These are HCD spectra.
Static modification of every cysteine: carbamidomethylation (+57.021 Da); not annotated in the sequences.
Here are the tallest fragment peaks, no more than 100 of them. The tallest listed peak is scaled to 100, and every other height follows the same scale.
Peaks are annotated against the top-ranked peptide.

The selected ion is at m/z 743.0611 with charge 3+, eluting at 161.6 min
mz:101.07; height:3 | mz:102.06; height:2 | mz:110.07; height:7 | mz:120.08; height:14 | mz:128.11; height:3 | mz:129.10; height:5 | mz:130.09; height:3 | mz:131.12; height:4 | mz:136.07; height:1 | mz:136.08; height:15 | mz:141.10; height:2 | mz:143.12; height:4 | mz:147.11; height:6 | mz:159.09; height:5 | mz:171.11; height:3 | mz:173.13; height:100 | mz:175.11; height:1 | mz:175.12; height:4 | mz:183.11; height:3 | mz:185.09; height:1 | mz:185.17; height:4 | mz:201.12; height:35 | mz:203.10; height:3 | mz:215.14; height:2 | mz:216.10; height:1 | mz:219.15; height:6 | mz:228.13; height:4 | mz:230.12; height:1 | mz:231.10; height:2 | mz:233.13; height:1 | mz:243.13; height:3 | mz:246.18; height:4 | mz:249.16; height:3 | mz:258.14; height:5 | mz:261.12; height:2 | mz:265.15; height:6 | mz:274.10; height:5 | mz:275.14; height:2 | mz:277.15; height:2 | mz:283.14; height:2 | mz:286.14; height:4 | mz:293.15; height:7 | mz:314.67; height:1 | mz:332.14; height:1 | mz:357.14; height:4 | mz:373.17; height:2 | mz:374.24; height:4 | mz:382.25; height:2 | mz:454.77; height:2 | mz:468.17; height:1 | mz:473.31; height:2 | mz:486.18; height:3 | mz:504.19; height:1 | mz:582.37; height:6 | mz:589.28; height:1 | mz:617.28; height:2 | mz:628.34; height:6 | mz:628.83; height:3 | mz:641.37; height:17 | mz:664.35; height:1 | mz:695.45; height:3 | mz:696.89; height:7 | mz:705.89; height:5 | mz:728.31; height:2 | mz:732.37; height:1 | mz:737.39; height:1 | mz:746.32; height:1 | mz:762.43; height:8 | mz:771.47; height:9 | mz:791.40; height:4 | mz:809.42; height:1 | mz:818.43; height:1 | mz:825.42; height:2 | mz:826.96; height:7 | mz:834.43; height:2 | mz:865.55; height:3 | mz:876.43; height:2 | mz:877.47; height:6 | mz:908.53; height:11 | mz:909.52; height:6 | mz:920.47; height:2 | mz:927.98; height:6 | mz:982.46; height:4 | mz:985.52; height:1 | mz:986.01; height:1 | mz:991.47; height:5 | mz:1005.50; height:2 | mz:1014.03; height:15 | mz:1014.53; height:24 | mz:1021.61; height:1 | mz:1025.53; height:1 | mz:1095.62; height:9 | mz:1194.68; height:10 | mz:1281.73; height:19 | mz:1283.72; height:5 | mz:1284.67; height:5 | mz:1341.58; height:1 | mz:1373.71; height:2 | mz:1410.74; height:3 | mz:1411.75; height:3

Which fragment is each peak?
147.11  y1 +K
246.18  y2 +V
374.24  y3 +Q
473.31  y4 +V
771.47  y8
908.53  y9 +H
454.77  y9^2+
1021.61  y10 +L
1281.73  y12 +PY
641.37  y12^2+
705.89  y13^2+ +E
762.43  y14^2+ +L
826.96  y15^2+ +E
877.47  y16^2+ +T
985.52  y18^2+ +DT
1014.03  y19^2+ +G
201.12  b2 +SI
258.14  b3 +G
373.17  b4 +D
129.10  y1-H2O
130.09  y1-NH3
696.89  y13-H2O^2+
818.43  y15-NH3^2+
1005.50  y19-NH3^2+
183.11  b2-H2O
173.13  a2
737.39  prec-NH3^3+
143.12  int(IG-CO)
171.11  int(IG)
175.11  int(TT-CO)
185.09  int(TT-H2O)
203.10  int(TT)
215.14  int(EL-CO)
228.13  int(VQ)
231.10  int(TE)
233.13  int(PY-CO)
243.13  int(EL)
249.16  int(YL-CO)
261.12  int(PY)
274.10  int(GDT)
277.15  int(YL)
286.14  int(IGD)
332.14  int(TTE)
101.07  imm. Q
102.06  imm. E
110.07  imm. H
136.08  imm. Y
1014.53  y19^2+ isotope

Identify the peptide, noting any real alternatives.
SIGDTTELEPYLHGGIAVQVK (99%)